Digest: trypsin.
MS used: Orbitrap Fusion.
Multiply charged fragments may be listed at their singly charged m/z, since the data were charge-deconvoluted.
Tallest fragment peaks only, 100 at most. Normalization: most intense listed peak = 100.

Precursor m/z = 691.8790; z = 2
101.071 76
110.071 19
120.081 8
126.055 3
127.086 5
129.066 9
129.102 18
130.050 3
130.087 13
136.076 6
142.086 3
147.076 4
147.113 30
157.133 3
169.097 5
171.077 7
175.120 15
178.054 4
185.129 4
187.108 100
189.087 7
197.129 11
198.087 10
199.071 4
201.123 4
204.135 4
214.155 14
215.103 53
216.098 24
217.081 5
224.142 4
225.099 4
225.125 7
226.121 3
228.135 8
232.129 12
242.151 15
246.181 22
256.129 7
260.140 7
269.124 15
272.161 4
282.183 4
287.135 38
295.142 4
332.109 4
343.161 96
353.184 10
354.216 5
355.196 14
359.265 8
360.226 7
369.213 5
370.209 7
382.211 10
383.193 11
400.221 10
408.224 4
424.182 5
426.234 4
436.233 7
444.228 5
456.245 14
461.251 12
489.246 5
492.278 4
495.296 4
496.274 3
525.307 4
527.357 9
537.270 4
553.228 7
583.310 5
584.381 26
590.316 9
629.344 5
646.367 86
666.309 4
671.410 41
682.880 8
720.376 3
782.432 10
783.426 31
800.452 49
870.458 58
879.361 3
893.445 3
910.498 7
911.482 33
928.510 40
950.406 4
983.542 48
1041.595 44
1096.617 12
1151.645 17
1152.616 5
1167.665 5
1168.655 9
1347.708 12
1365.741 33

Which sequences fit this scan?
QSAILSHPIFNR, secure, 99%

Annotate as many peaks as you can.
a1: 101.071
immonium H: 110.071
immonium F: 120.081
y1: 175.120
b2-H2O: 198.087
b2-NH3: 199.071
b2: 216.098
b3-H2O: 269.124
int SAI: 272.161
b3: 287.135
b4-H2O: 382.211
b4-NH3: 383.193
b4: 400.221
y3: 436.233
y8^2+: 492.278
b5-H2O: 495.296
b5-NH3: 496.274
b6-NH3: 583.310
y5-NH3: 629.344
y5: 646.367
precursor-H2O^2+: 682.880
y6: 783.426
y7: 870.458
y8: 983.542
y10: 1167.665

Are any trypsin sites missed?
No, none.